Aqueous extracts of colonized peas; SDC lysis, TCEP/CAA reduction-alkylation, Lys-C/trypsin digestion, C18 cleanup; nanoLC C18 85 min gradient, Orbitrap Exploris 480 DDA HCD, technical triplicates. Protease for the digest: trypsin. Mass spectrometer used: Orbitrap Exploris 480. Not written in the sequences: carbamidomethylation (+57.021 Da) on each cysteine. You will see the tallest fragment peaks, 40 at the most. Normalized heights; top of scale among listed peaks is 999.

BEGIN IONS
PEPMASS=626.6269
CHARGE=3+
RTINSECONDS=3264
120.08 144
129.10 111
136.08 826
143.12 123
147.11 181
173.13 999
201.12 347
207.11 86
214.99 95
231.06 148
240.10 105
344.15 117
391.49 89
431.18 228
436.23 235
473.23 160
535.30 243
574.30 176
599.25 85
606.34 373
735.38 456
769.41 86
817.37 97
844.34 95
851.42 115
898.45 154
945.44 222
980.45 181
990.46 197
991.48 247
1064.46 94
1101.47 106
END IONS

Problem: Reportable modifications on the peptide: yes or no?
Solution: No, nothing to report.

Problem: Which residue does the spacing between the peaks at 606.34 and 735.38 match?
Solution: Delta = 129.04; match: glutamate (E) (residue mass 129.04).

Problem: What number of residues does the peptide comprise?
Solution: 15 residues long.

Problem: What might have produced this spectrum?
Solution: KCTIAYNEYEAVFNR [0.90]

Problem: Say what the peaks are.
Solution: {"immonium F": 120.08, "immonium Y": 136.08, "y3": 436.23, "y4": 535.30, "b5": 574.30, "y5": 606.34, "y6": 735.38, "b7": 851.42, "y7": 898.45, "b8": 980.45}